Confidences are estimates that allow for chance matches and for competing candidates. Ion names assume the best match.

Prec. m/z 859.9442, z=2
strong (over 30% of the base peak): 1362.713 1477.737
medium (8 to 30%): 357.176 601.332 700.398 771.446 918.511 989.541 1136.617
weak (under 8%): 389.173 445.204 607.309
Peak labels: {"1362.71": "y12", "1477.74": "y13", "1136.62": "y10", "918.51": "y8", "989.54": "y9", "601.33": "y5", "700.40": "y6", "771.45": "y7", "357.18": "b3"}
Sequence: LQDPEFAFAVSLEPR
Match probability: 99%
Modified residues: none; Precursor error: +3.7 ppm; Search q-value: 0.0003; Order not shown by the fragments: L1-Q2, P4-E5, S11-R15

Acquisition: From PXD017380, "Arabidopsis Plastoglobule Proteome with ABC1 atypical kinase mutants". Taxonomy: Arabidopsis thaliana. Digestion of the proteins employed trypsin. Instrument = Q Exactive.